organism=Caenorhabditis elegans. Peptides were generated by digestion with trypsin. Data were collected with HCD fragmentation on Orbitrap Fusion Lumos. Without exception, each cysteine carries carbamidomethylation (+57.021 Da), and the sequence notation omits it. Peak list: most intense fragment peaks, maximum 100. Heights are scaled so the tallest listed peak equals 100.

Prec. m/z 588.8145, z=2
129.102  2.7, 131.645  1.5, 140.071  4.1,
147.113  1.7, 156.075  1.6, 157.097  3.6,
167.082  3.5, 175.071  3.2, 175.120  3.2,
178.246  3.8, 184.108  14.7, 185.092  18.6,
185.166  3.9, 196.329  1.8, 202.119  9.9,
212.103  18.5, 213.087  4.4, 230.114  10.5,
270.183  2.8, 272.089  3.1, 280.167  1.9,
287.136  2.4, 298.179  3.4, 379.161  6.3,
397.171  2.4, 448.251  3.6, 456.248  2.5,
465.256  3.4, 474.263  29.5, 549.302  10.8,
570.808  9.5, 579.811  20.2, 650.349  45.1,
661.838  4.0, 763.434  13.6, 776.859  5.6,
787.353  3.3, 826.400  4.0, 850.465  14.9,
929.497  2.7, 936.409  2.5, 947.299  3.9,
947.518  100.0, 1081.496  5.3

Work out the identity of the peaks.
175.120 [y1], 448.251 [y4], 549.302 [y5], 650.349 [y6], 763.434 [y7], 850.465 [y8], 947.518 [y9], 474.263 [y9^2], 230.114 [b2], 465.256 [y9-18^2], 212.103 [b2-18], 213.087 [b2-17], 397.171 [b4-17], 202.119 [a2], 579.811 [precursor-18^2], 157.097 [internal PS-28], 167.082 [internal PS-18], 185.092 [internal PS], 280.167 [internal PSI-18], 298.179 [internal PSI]

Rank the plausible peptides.
QTPSITTTATR
Conf.: 0.99
Other contenders: none close

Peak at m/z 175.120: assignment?
The ion y1 gives the peak at m/z 175.120; it corresponds to the last residue (R), charge 1+.